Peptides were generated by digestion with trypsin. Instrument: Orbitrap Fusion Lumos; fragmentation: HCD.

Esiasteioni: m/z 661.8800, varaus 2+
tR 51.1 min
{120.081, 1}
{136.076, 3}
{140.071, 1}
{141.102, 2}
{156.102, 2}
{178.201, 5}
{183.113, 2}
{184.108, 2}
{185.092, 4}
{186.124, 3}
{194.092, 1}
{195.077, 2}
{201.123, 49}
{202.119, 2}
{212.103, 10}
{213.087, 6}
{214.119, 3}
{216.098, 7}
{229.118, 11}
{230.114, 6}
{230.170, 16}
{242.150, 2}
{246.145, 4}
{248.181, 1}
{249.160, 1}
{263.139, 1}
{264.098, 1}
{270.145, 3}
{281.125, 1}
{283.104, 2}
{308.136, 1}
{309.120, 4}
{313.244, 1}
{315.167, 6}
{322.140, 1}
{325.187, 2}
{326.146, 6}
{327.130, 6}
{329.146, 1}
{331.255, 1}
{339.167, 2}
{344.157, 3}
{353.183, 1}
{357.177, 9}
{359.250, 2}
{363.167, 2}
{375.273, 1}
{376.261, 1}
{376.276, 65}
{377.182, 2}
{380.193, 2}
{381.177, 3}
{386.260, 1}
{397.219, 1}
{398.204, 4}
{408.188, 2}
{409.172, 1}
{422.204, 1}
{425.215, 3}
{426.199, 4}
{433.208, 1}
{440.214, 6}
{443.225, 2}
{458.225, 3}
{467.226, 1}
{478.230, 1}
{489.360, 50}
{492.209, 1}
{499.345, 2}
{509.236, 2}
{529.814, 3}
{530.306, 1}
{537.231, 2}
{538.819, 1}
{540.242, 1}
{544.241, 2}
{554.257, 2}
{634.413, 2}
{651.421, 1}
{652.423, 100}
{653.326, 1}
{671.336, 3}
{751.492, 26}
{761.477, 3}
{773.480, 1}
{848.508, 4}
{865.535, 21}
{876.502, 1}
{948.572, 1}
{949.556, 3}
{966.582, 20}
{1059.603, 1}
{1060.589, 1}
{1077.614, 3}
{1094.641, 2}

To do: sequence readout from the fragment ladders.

With a charge of 2+, the precursor at m/z 661.8800 amounts to 1321.745 Da as a neutral molecule.

y series (read from the C-terminus; start 19.018, water plus a proton):
y1 376.276: +357.258 = K(+229.16)
y2 489.360: +113.084 = L/I
y3 652.423: +163.063 = Y
y4 751.492: +99.069 = V
y5 865.535: +114.043 = N
y6 966.582: +101.047 = T
y7 1094.641: +128.059 = Q
Final y -> MH+: 228.11 = a mass that would fit D + L/I, or E + V, or M + P

b-ion ladder, read starting at the N-terminus, from a single proton (1.007):
b2 229.118: +228.111 = a mass that would fit D + L/I, or E + V, or M + P
b3 357.177: +128.059 = Q
b4 458.225: +101.048 = T
b6 671.336: +213.111 = a mass that would fit G + R, or N + V
From the end of the b ladder to the whole peptide (MH+, less water): 633.41 = an open gap

Result: <228.111>QTNVYLK(+229.16), incomplete where a mass is shown. Any L could be I.

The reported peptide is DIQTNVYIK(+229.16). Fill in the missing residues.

The gap of 228.111 is DI, calculated 228.111.
Whole peptide: calculated 1321.744 Da, measured 1321.745.

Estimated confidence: confident
Peaks accounted for:
y3+ 652.42
y1+ 376.28
y2+ 489.36
a2+ 201.12
y4+ 751.49
y5+ 865.54
y6+ 966.58
whole tag 230.17
b2+ 229.12
internal-QT-H2O 212.10
b3+ 357.18
internal-TN 216.10
internal-QT 230.11
internal-TNV 315.17
internal-QTN-H2O 326.15
b4-H2O+ 440.21
y5-NH3+ 848.51
b4+ 458.23
b6+ 671.34
y6-NH3+ 949.56
internal-QTN 344.16
internal-NV-CO 186.12
internal-NV 214.12
Imm-Y 136.08
y7-NH3+ 1077.61
internal-NVY 377.18
internal-QTNV 443.23
b5-H2O+ 554.26
internal-IQ 242.15
y7+ 1094.64
b3-H2O+ 339.17
y3-H2O+ 634.41
internal-QT-CO 202.12
y1-NH3+ 359.25
y7-H2O++ 538.82
y6-H2O+ 948.57
b6-H2O+ 653.33
internal-VY 263.14
internal-TNVY 478.23